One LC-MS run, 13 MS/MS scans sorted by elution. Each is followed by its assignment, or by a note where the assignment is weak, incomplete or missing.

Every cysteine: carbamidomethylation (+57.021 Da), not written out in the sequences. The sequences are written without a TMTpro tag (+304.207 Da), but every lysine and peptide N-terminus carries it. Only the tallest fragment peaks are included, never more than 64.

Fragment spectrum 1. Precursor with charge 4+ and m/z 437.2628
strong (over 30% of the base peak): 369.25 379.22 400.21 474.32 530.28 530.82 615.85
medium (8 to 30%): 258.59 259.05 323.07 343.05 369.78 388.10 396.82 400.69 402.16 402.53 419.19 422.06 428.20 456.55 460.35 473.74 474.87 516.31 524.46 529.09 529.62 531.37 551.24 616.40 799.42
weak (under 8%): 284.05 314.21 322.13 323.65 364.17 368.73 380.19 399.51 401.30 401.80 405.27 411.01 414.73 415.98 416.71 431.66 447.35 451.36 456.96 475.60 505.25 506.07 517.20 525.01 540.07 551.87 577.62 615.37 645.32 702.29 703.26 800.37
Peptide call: KPLPGEHGFR 99%
Mods: only the fixed ones
Monoisotopic mass: 1745.0234 Da
Explained intensity: 38%
Species: Streptomyces formicae
Observed mass: 1745.022 Da
Order taken from the database: P2-L3, F9-R10
Ions assigned:
| m/z | ion |
|---|---|
| 474.32 | b3++ |
| 615.85 | b6++ |
| 369.25 | b1++ |
| 400.21 | y7++ |
| 379.22 | y3 |
| 516.31 | y4 |
| 799.42 | y7 |
| 323.07 | y5++ |
| 702.29 | y6 |
| 322.13 | y2 |
| 645.32 | y5 |
| 517.20 | y4 M+1 |
| 380.19 | y3 M+1 |
| 800.37 | y7 M+1 |
| 505.25 | y9++ |

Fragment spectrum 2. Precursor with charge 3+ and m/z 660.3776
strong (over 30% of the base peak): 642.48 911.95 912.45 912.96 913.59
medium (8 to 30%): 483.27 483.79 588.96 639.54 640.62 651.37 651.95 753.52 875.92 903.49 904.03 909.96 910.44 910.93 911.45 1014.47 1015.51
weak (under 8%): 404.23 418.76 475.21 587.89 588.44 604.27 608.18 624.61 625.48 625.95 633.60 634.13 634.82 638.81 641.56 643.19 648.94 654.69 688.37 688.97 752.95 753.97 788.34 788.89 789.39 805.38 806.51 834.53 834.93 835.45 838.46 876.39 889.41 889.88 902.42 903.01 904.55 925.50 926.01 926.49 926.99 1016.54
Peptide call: VKEPIAEEYHR 90%
Mods: only the fixed ones
Monoisotopic mass: 1978.1133 Da
Explained intensity: 9%
Observed mass: 1978.111 Da
Order taken from the database: K2-E3, P4-E7, Y9-H10
Ions assigned:
| m/z | ion |
|---|---|
| 483.27 | b3++ |
| 903.49 | b10++ |
| 1014.47 | y8 |
| 475.21 | y3 |
| 604.27 | y4 |
| 404.23 | b1 |

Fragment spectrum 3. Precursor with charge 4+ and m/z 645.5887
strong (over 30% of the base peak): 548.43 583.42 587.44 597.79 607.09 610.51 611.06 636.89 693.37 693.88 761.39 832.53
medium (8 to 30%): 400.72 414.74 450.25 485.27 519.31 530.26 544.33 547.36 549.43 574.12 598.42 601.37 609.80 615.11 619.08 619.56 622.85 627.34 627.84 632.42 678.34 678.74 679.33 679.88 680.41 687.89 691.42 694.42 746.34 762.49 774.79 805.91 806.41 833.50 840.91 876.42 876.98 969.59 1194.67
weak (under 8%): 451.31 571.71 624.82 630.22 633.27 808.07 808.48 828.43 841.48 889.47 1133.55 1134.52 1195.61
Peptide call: IESGHACNVIPQHAELSGTVR 99%
Mods: only the fixed ones
Monoisotopic mass: 2578.3247 Da
Explained intensity: 52%
Observed mass: 2578.326 Da
Order taken from the database: I1-E2, S3-G4, C7-N8, P11-Q12, S17-R21
Ions assigned:
| m/z | ion |
|---|---|
| 636.89 | b9++ |
| 693.37 | b10++ |
| 761.39 | y7 |
| 607.09 | b14+++ |
| 583.42 | b13+++ |
| 832.53 | y8 |
| 597.79 | y11++ |
| 587.44 | b8++ |
| 485.27 | y9++ |
| 805.91 | b12++ |
| 414.74 | b5++ |
| 632.42 | y6 |
| 1194.67 | y11 |
| 840.91 | y15++ |
| 876.42 | y16++ |
| 519.31 | y5 |
| 969.59 | y9 |
| 687.89 | b16+++ |
| 691.42 | b4 |
| 833.50 | y8 M+1 |
| 547.36 | b2 |
| 762.49 | y7 M+1 |
| 450.25 | b6++ |
| 1195.61 | y11 M+1 |
| 633.27 | y6 M+1 |
| 828.43 | b5 |

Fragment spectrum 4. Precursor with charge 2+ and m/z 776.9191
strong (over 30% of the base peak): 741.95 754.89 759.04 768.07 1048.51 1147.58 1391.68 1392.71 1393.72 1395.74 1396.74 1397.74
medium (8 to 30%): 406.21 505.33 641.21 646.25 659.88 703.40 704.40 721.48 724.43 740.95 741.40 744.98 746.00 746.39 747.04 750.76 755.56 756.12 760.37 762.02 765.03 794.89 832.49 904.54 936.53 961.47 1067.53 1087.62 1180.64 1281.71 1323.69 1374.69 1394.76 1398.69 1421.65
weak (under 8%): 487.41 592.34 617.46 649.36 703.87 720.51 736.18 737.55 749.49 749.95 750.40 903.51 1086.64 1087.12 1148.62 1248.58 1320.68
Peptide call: TVSEGSAMLTPR 99%
Mods: only the fixed ones
Monoisotopic mass: 1551.8251 Da
Explained intensity: 30%
Species: Streptomyces formicae
Observed mass: 1551.824 Da
Order taken from the database: G5-A7, P11-R12
Ions assigned:
| m/z | ion |
|---|---|
| 768.07 | parent-H2O++ |
| 1147.58 | y11 |
| 1048.51 | y10 |
| 832.49 | y8 |
| 721.48 | b4 |
| 1281.71 | b10 |
| 1180.64 | b9 |
| 406.21 | b1 |
| 936.53 | b7 |
| 505.33 | b2 |
| 703.40 | b4-H2O |
| 1067.53 | b8 |
| 961.47 | y9 |
| 760.37 | b5-H2O |
| 592.34 | b3 |
| 1148.62 | y11 M+1 |
| 487.41 | b2-H2O |
| 617.46 | y5 |
| 750.40 | a5 |

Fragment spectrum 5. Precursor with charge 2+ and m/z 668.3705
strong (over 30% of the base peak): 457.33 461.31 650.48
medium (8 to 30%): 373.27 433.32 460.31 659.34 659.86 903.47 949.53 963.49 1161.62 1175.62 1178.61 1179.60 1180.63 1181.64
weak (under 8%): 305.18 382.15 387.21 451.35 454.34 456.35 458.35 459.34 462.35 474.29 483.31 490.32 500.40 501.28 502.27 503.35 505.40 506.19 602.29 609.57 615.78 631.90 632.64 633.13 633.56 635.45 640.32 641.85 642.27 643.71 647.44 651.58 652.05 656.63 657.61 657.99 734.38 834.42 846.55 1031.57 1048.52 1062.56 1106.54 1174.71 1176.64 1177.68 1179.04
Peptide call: QGPFGGDVVR 98%
Mods: only the fixed ones
Monoisotopic mass: 1334.7267 Da
Explained intensity: 19%
Species: Streptomyces formicae
Observed mass: 1334.726 Da
Order taken from the database: P3-F4, G5-D7
Ions assigned:
| m/z | ion |
|---|---|
| 963.49 | b7 |
| 373.27 | y3 |
| 903.47 | y9 |
| 659.34 | parent-H2O++ |
| 433.32 | b1 |
| 1161.62 | b9 |
| 1062.56 | b8 |
| 734.38 | b4 |
| 490.32 | b2 |
| 602.29 | y6 |
| 846.55 | y8 |

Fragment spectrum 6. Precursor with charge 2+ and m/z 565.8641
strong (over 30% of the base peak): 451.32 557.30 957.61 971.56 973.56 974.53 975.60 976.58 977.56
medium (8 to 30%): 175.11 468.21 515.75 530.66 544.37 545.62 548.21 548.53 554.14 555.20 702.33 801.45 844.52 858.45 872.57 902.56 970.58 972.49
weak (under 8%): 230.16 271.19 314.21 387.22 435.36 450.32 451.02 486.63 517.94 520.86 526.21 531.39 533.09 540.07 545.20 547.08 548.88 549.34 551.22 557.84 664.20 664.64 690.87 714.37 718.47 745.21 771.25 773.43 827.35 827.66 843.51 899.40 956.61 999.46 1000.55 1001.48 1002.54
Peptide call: PATGLVLR 55%; or APTGLVLR 5%
Observed mass: 1129.714 Da
Ions assigned under the best match:
| m/z | ion |
|---|---|
| 175.11 | y1 |
| 387.22 | y3 |
| 956.61 | b7 |
| 271.19 | y2-NH3 |
| 843.51 | b6 |

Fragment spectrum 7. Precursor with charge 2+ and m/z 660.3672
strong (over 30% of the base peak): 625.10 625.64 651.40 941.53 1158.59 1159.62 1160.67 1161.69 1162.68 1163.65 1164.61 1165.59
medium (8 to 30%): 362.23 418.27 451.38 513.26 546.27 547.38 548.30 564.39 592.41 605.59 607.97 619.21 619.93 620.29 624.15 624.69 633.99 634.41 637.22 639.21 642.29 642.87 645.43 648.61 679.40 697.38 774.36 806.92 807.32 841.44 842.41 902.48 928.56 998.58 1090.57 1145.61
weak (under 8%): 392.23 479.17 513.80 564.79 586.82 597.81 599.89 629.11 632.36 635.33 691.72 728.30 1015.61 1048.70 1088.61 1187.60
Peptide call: SSLSYVGFR 99%
Mods: only the fixed ones
Monoisotopic mass: 1318.7206 Da
Explained intensity: 20%
Species: Streptomyces formicae
Observed mass: 1318.720 Da
Order taken from the database: none
Ions assigned:
| m/z | ion |
|---|---|
| 651.40 | parent-H2O++ |
| 941.53 | b6 |
| 998.58 | b7 |
| 1145.61 | b8 |
| 842.41 | b5 |
| 451.38 | a2 |
| 362.23 | y3-NH3 |
| 841.44 | y7 |
| 928.56 | y8 |
| 592.41 | b3 |
| 564.39 | a3 |
| 679.40 | b4 |
| 728.30 | y6 |
| 479.17 | b2 |
| 392.23 | b1 |

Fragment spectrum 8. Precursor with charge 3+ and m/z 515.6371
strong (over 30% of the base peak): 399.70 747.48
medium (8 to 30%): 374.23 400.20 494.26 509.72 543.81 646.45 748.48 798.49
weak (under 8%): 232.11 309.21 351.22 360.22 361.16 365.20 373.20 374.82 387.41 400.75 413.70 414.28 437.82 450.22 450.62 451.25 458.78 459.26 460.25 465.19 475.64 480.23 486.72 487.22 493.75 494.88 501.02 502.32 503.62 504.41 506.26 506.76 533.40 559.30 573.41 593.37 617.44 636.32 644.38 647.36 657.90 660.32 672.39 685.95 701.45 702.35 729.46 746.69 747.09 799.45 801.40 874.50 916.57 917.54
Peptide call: VELTPGAADLVR 99%
Mods: only the fixed ones
Monoisotopic mass: 1543.8894 Da
Explained intensity: 60%
Species: Streptomyces formicae
Observed mass: 1543.889 Da
Order taken from the database: V1-L3, A8-R12
Ions assigned:
| m/z | ion |
|---|---|
| 399.70 | y8++ |
| 747.48 | b4 |
| 374.23 | b4++ |
| 798.49 | y8 |
| 509.72 | parent-H2O+++ |
| 748.48 | b4 M+1 |
| 646.45 | b3 |
| 799.45 | y8 M+1 |
| 450.22 | y9++ |
| 701.45 | y7 |
| 573.41 | y5 |
| 647.36 | b3 M+1 |
| 644.38 | y6 |
| 702.35 | y7 M+1 |

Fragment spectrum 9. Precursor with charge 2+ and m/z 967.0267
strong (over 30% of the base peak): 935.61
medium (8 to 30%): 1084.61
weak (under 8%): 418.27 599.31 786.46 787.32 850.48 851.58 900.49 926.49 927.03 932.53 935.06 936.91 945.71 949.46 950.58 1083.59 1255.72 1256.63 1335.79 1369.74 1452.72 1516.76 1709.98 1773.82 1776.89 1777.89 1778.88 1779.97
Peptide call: LM[+15.9949]LGDGTNIVGGVNPR 90%
Mods: oxidation on M2
Monoisotopic mass: 1932.0423 Da
Explained intensity: 7%
Species: Streptomyces formicae
Observed mass: 1932.039 Da
Order taken from the database: L1-D5, G6-V10, G11-R16
Ions assigned:
| m/z | ion |
|---|---|
| 1083.59 | y11 |
| 850.48 | b5 |
| 599.31 | y6 |

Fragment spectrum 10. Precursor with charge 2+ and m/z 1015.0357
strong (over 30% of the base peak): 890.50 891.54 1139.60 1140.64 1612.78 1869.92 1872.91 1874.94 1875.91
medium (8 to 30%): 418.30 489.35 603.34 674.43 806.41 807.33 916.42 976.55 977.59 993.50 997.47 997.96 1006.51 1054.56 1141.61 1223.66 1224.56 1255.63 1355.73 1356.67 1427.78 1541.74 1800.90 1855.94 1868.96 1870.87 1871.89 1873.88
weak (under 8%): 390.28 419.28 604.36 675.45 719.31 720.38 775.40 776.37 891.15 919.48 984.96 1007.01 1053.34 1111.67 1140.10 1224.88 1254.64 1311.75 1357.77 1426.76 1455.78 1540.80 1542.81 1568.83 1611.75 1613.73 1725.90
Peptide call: LANATDYGLSGSIWTR 99%
Mods: only the fixed ones
Monoisotopic mass: 2028.0601 Da
Explained intensity: 28%
Species: Streptomyces formicae
Observed mass: 2028.057 Da
Order taken from the database: G11-R16
Ions assigned:
| m/z | ion |
|---|---|
| 1139.60 | y10 |
| 890.50 | b6 |
| 418.30 | b1 |
| 976.55 | y9 |
| 806.41 | y7 |
| 489.35 | b2 |
| 603.34 | b3 |
| 1223.66 | b9 |
| 1355.73 | y12 |
| 1224.56 | b9 M+1 |
| 674.43 | b4 |
| 1611.75 | y15 |
| 719.31 | y6 |
| 1540.80 | y14 |
| 390.28 | a1 |
| 1725.90 | a14 |
| 419.28 | b1 M+1 |
| 604.36 | b3 M+1 |
| 919.48 | y8 |
| 775.40 | b5 |
| 1254.64 | y11 |

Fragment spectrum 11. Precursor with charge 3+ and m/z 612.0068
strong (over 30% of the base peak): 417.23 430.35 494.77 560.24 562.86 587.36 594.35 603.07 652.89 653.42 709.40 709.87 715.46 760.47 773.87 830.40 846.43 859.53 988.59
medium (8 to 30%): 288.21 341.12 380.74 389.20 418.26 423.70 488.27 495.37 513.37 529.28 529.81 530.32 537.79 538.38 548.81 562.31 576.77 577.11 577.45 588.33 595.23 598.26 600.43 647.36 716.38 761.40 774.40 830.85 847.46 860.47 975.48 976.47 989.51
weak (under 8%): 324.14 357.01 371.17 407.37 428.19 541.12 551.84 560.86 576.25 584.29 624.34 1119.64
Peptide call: NIDLVEMQGLEIR 99%
Mods: only the fixed ones
Monoisotopic mass: 1832.9991 Da
Explained intensity: 65%
Species: Streptomyces formicae
Observed mass: 1832.999 Da
Order taken from the database: N1-D3
Ions assigned:
| m/z | ion |
|---|---|
| 494.77 | b6++ |
| 587.36 | y5 |
| 652.89 | b9++ |
| 417.23 | y3 |
| 709.40 | b10++ |
| 760.47 | b4 |
| 715.46 | y6 |
| 859.53 | b5 |
| 594.35 | y10++ |
| 560.24 | b7++ |
| 988.59 | b6 |
| 830.40 | b12++ |
| 773.87 | b11++ |
| 846.43 | y7 |
| 975.48 | y8 |
| 588.33 | y5 M+1 |
| 288.21 | y2 |
| 647.36 | b3 |
| 488.27 | y8++ |
| 530.32 | y4 |
| 537.79 | y9++ |
| 716.38 | y6 M+1 |
| 418.26 | y3 M+1 |
| 860.47 | b5 M+1 |
| 847.46 | y7 M+1 |
| 989.51 | b6 M+1 |
| 761.40 | b4 M+1 |
| 423.70 | y7++ |
| 976.47 | y8 M+1 |
| 1119.64 | b7 |
| 624.34 | b8++ |

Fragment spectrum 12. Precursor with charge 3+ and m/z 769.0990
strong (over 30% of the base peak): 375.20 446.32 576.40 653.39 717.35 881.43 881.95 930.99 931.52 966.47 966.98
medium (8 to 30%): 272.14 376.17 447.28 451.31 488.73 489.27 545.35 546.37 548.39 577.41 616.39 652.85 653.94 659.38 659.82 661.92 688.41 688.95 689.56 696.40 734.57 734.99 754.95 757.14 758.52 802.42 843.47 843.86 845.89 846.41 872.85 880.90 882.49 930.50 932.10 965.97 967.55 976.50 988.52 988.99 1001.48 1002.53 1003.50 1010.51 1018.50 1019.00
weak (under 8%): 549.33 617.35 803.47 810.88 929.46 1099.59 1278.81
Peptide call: TAVPFGVSQLAQDAAVASLR 90%
Mods: only the fixed ones
Monoisotopic mass: 2304.2762 Da
Explained intensity: 33%
Species: Streptomyces formicae
Observed mass: 2304.275 Da
Order taken from the database: T1-V3, P4-V7, S8-L10, D13-A14, S18-R20
Ions assigned:
| m/z | ion |
|---|---|
| 446.32 | y4 |
| 881.43 | b15++ |
| 930.99 | b16++ |
| 966.47 | b17++ |
| 576.40 | b3 |
| 375.20 | y3 |
| 548.39 | a3 |
| 930.50 | y9 |
| 688.41 | b11++ |
| 577.41 | b3 M+1 |
| 545.35 | y5 |
| 1001.48 | y10 |
| 616.39 | y6 |
| 976.50 | b7 |
| 734.57 | y15-H2O++ |
| 802.42 | y8 |
| 652.85 | b10++ |

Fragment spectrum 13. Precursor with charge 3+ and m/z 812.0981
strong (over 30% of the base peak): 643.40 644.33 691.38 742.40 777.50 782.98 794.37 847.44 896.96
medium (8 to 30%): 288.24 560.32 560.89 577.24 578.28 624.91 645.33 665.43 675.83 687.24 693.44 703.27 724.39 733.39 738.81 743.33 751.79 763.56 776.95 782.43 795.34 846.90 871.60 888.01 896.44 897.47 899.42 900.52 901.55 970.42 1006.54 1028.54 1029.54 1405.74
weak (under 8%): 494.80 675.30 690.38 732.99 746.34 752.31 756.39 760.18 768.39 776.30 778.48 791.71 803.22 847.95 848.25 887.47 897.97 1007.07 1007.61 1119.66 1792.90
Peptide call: DTTAISILETDVEVPWGAGR 90%
Mods: only the fixed ones
Monoisotopic mass: 2433.2712 Da
Explained intensity: 40%
Species: Streptomyces formicae
Observed mass: 2433.272 Da
Order taken from the database: D1-A4, I5-I7, P15-R20
Ions assigned:
| m/z | ion |
|---|---|
| 643.40 | y6 |
| 896.96 | b14++ |
| 644.33 | y6 M+1 |
| 847.44 | b13++ |
| 742.40 | y7 |
| 782.43 | b12++ |
| 665.43 | a4 |
| 743.33 | y7 M+1 |
| 871.60 | y8 or y16++ |
| 1006.54 | b7 |
| 624.91 | b9++ |
| 733.39 | b11++ |
| 693.44 | b4 |
| 560.32 | b8++ |
| 970.42 | y9 |
| 675.83 | b10++ |
| 1119.66 | b8 |
| 887.47 | b14-H2O++ |

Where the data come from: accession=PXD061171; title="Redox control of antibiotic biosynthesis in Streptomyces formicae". Organism: Streptomyces formicae. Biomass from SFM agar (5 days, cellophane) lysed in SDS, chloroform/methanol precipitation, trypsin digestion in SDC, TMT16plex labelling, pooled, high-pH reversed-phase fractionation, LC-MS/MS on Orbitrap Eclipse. Experimental condition: material: whole-cell biomass; medium: SFM agar; time: 5 days growth. Digestion was done with trypsin. The spectra come from Orbitrap Eclipse, and fragmentation was by CID. Fragment tolerance: 0.5 m/z.